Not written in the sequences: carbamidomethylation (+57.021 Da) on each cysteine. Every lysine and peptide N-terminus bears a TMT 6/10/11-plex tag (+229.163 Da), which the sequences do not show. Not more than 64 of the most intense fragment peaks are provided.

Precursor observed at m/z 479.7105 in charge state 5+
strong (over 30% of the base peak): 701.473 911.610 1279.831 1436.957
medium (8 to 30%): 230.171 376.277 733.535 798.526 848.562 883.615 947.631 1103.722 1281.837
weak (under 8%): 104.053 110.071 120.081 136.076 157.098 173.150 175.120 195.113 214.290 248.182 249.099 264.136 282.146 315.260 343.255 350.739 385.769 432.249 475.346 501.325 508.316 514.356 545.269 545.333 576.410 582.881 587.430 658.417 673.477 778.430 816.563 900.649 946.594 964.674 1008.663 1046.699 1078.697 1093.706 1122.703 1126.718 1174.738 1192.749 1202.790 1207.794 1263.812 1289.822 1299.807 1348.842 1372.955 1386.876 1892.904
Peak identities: 157.098 VG internal, 195.113 PP internal, 230.171 intact tag, 264.136 PPS-H2O internal, 282.146 PPS internal, 376.277 y1, 587.430 b1, 673.477 a2, 701.473 b2, 733.535 y2, 798.526 b3, 848.562 y3, 883.615 a4, 911.610 b4, 947.631 y4, 1008.663 b5, 1046.699 y5, 1103.722 y6, 1174.738 b7-H2O, 1192.749 b7, 1202.790 y7, 1289.822 y8, 1348.842 b9, 1386.876 y9
Potential peptides:
  KNPLPPSVGVVDKK: secure
Chemical formula: C99[13C]16H196N22[15N]4O27
Calculated mass: 2393.5181 Da
Mass error: -0.8 ppm
Backbone bonds with an ion: 13 of 13
Species: Homo sapiens
Observed mass: 2393.516 Da

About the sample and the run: The sample under study is from Homo sapiens. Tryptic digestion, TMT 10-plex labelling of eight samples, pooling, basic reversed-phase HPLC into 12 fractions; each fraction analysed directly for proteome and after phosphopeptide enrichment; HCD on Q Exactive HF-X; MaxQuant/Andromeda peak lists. The sample: strain: iPSC line with NKX2-1 GFP and SFTPC tdTomato reporters; material: iPSC-derived alveolar epithelial type 2 cells; genotype: doxycycline-inducible KRAS G12D in AAVS1; extract: whole proteome; tmt mix: doxycycline vs vehicle. Proteolysis was carried out with trypsin. The instrument was Q Exactive HF-X. The peak lists were processed by MaxQuant, which moves fragments of known charge to their 1+ m/z.